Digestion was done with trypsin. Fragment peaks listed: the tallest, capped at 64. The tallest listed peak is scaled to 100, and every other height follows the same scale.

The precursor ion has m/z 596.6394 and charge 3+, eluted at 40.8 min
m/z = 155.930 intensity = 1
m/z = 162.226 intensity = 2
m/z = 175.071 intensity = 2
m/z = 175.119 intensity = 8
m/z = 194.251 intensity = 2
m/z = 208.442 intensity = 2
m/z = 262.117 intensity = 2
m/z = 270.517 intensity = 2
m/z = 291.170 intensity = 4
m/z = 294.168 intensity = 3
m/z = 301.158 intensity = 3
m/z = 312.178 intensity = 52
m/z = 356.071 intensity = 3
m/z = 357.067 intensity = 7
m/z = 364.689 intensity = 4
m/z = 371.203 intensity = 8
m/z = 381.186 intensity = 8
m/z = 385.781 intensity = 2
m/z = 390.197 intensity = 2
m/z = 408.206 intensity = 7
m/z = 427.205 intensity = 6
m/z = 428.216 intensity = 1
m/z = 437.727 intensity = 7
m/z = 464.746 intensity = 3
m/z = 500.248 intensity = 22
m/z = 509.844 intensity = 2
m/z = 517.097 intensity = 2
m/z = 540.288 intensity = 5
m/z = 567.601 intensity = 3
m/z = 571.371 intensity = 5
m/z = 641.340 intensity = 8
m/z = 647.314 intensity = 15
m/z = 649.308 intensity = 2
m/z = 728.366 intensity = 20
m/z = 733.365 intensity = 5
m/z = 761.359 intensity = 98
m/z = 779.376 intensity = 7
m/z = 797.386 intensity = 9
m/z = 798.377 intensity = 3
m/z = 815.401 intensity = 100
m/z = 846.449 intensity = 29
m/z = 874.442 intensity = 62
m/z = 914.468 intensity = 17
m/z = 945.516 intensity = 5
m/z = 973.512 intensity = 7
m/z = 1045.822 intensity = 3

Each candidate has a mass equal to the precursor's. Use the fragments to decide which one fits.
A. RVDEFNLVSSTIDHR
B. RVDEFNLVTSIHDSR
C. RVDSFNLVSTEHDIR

Select A (RVDEFNLVSSTIDHR). Matched b and y ions stand at 18 for A, 12 for B and 3 for C.

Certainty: 0.99
Interpreted peaks:
175.119 y1
312.178 y2
427.205 y3
540.288 y4
641.340 y5
728.366 y6
364.689 y6^2
815.401 y7
408.206 y7^2
914.468 y8
371.203 b3
500.248 b4
647.314 b5
761.359 b6
381.186 b6^2
874.442 b7
437.727 b7^2
973.512 b8
294.168 y2-H2O
797.386 y7-H2O
798.377 y7-NH3
733.365 a6
846.449 a7
945.516 a8
175.071 int SS
262.117 int FN